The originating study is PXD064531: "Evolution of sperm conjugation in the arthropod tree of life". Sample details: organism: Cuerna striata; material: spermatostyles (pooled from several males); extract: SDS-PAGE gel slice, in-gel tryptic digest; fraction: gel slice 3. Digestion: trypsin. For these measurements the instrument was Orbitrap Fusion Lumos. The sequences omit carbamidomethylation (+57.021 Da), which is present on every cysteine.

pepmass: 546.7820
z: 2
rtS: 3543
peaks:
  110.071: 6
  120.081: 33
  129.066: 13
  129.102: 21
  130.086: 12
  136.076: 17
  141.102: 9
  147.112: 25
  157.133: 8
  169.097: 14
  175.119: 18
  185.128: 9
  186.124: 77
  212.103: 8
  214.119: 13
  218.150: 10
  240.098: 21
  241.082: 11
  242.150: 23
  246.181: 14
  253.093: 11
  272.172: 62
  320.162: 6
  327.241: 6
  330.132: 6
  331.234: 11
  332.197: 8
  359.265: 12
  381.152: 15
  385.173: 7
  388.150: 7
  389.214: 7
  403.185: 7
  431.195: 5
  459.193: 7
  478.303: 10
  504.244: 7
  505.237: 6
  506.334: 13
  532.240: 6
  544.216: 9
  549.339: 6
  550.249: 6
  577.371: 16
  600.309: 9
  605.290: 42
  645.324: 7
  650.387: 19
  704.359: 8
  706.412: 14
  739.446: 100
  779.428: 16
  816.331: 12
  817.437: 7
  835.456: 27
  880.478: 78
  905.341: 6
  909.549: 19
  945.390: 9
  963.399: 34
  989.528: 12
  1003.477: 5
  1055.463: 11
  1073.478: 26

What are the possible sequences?
  EQEEAFLVK, 99%

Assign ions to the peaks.
mz,ion
147.112,y1
246.181,y2
359.265,y3
506.334,y4
577.371,y5
706.412,y6
835.456,y7
129.102,y1-H2O
130.086,y1-NH3
240.098,b2-H2O
241.082,b2-NH3
120.081,immonium F
Looks chimeric with: NVTETAFLAK (2+, m/z 547.30): b2 214.119, y2 218.150, y3 331.234, y4 478.303, y5 549.339, y6 650.387, y7 779.428, y8 880.478